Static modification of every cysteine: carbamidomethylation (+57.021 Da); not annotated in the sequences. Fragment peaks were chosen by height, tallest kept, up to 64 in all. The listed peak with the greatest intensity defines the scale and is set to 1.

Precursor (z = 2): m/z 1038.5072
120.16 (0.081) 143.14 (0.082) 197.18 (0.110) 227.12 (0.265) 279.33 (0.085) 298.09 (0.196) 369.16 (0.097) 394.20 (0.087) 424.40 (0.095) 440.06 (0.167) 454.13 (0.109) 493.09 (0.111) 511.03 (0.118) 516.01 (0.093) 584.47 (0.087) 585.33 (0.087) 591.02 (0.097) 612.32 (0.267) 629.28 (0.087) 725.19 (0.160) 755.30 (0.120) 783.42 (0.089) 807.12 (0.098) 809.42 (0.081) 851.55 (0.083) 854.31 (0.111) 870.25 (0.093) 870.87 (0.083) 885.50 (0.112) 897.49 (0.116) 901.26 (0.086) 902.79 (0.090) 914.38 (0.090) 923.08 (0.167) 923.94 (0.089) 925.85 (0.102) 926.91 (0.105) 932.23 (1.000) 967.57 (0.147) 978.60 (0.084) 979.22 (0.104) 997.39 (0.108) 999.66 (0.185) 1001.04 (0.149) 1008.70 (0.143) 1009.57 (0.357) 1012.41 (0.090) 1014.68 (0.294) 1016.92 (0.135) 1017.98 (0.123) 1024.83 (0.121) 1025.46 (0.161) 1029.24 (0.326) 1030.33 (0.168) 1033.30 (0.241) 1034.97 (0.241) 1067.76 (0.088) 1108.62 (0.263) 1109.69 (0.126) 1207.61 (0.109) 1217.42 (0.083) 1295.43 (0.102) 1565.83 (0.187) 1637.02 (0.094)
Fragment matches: y3 454.13 | y5 612.32 | y9 1009.57 | y10 1108.62 | y11 1207.61 | y15 1565.83 | y15 2+ 783.42 | y18 2+ 932.23 | y19 2+ 967.57 | b2 143.14 | precursor-H2O 2+ 1029.24 | F immonium 120.16 | y10 M+1 1109.69
Assignment: AAAPEAGDDAVVNGLLSAFCK
Match confidence: very high
Modifications: only the fixed ones; Chemical formula: C89H142N24O31S; Calculated monoisotopic mass: 2074.9994 Da; Precursor mass error: +0.2 ppm; Intensity explained: 33%; Measured neutral mass: 2075.000 Da; Order not shown by the fragments: P4-A6, G7-A10, N13-L16, S17-A18, F19-K21

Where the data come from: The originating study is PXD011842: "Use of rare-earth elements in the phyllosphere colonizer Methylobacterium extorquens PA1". Sample origin: Methylorubrum extorquens PA1. Experimental condition: strain: PA1; material: bacterial cells; setting: in planta (Arabidopsis thaliana phyllosphere). The proteins had been digested by trypsin. For these measurements the instrument was Orbitrap Fusion and fragmentation was done by HCD. Fragment m/z values are accurate only to about 0.5.